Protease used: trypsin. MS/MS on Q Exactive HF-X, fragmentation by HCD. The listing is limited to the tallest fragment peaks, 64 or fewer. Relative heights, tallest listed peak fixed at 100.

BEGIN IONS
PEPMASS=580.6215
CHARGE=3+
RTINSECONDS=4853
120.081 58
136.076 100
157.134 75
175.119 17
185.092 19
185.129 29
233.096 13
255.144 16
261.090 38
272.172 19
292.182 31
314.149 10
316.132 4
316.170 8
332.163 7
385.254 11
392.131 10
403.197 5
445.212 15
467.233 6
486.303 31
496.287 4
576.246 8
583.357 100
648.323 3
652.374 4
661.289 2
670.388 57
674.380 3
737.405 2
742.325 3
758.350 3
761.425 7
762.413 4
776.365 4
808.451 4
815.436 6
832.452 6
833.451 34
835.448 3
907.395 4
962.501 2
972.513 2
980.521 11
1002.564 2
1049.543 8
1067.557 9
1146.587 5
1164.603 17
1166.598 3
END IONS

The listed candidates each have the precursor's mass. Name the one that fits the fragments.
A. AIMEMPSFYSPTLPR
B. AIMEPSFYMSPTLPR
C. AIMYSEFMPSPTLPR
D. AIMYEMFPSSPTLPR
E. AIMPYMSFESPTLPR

A, peptide AIMEMPSFYSPTLPR.

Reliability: almost certain, 99%
Fragment assignments: imm. F 120.081, imm. Y 136.076, a2 157.134, y1 175.119, internal PS 185.092, b2 185.129, internal ME-CO 233.096, y2-NH3 255.144, internal ME 261.090, y2 272.172, y5++ 292.182, internal PSF-H2O 314.149, internal MPS 316.132, b3 316.170, internal PSF 332.163, y3 385.254, internal MEM 392.131, b4 445.212, y4 486.303, y5 583.357, y11++ 648.323, y6-H2O 652.374, y6 670.388, b7-H2O 742.325, y7-H2O 815.436, y7 833.451, y8-H2O 962.501, y8 980.521, y9-H2O 1049.543, y9 1067.557, y10-H2O 1146.587, y10 1164.603